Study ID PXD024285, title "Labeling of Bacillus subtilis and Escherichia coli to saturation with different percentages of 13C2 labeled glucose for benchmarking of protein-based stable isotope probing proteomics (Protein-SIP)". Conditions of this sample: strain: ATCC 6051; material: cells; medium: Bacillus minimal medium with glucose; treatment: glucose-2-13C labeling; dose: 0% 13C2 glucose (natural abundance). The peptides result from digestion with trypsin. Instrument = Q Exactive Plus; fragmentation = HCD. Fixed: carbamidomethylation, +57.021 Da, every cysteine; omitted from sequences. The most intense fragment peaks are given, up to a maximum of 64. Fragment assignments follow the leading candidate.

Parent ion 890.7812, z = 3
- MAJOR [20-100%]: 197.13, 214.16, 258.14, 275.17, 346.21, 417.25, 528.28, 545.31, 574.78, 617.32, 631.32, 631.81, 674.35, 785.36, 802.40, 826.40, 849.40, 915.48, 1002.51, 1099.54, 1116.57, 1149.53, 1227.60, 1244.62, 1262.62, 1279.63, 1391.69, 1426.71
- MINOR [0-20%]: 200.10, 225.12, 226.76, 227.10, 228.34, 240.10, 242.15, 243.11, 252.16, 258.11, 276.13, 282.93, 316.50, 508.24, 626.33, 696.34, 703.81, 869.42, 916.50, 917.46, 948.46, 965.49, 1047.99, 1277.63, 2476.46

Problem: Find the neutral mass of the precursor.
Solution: The expression (m/z − 1.00728) × 3 evaluates to 2669.322 Da.

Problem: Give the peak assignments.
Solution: 275.17: y2 | 346.21: y3 | 417.25: y4 | 545.31: y5 | 674.35: y6 | 802.40: y7 | 915.48: y8 | 1002.51: y9 | 1116.57: y10 | 1244.62: y11 | 1391.69: y12 | 696.34: y12²⁺ | 242.15: b2 | 965.49: b8 | 1279.63: b11 | 1426.71: b12 | 1262.62: b22²⁺ | 258.14: y2-NH3 | 528.28: y5-NH3 | 785.36: y7-NH3 | 1099.54: y10-NH3 | 1227.60: y11-NH3 | 225.12: b2-NH3 | 849.40: b7-NH3 | 948.46: b8-NH3 | 1149.53: b10-NH3 | 574.78: b10-H2O²⁺ | 631.32: b11-H2O²⁺ | 631.81: b11-NH3²⁺ | 826.40: b14-NH3²⁺ | 869.42: b15-H2O²⁺ | 214.16: a2 | 200.10: int QA | 240.10: int QE-H2O | 243.11: int QN | 258.11: int QE | 276.13: int FQ

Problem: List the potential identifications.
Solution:
1. QLDSVWHVSNLFQNSLQEQAAQK	near certain

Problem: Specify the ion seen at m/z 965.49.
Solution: What appears at m/z 965.49 is b8, namely the first 8 residues (QLDSVWHV), charge 1+.

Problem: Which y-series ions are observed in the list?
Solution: y2, y3, y4, y5, y6, y7, y8, y9, y10, y11 and y12.

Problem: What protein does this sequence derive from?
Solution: Acetylornithine aminotransferase (argD, P36839, Bacillus subtilis), residues 57 to 79.